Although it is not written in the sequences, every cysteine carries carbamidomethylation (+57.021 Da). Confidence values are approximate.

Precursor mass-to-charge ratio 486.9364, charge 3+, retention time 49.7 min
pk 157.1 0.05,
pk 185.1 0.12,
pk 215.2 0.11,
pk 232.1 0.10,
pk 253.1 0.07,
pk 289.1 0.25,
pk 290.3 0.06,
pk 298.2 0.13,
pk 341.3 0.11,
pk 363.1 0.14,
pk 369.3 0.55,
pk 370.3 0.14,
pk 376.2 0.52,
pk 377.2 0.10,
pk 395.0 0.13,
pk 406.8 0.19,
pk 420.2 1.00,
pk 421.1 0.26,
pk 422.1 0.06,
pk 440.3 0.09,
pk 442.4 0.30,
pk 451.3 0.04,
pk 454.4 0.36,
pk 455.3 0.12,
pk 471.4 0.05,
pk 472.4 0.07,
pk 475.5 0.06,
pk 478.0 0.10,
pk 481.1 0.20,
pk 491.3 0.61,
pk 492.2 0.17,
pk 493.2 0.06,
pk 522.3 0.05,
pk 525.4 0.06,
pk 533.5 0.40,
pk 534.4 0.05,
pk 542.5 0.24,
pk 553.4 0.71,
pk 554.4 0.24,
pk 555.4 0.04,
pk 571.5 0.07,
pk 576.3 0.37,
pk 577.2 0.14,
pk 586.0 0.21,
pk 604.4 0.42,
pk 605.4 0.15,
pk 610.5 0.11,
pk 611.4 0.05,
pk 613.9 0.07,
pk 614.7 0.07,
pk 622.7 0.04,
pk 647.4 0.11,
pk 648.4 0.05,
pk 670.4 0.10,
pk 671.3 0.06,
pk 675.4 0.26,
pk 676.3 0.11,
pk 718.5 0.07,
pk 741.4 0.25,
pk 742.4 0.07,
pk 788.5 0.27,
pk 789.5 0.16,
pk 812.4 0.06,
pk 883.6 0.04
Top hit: ITDGALVAAASLSNR
How sure: 99%
Modifications: none
Monoisotopic mass: 1457.7838 Da
Precursor mass error: +2.4 ppm
Backbone bonds with an ion: 7 of 14
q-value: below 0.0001
Protein match: Chaperone protein ClpB (clpB, U1FBN0)
Protein positions: 366-380
Organism: Cutibacterium granulosum
Observed mass: 1457.787 Da
Order not shown by the fragments: I1-T2, D3-V7, S11-L12, N14-R15
Explained peaks: 289.1 y2 +NR | 376.2 y3 +S | 576.3 y5 +SL | 647.4 y6 +A | 718.5 y7 +A | 215.2 b2 +IT | 670.4 b7 | 741.4 b8 +A | 812.4 b9 +A | 406.8 b9 2+ | 883.6 b10 +A | 442.4 b10 2+ | 542.5 b12 2+ +SL | 586.0 b13 2+ +S | 157.1 y1-H2O | 613.9 y13-H2O 2+ | 553.4 b6-H2O | 533.5 b12-H2O 2+ | 481.1 p-H2O 3+ | 377.2 y3 isotope | 554.4 b6-H2O isotope | 577.2 y5 isotope | 648.4 y6 isotope | 671.3 b7 isotope | 742.4 b8 isotope

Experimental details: The sample was sourced from Cutibacterium granulosum DSM 20700. Proteins were digested with trypsin. The measurements used Orbitrap Fusion Lumos as the mass spectrometer and CID for fragmentation. The fragment scans are low resolution (about ±0.5 m/z).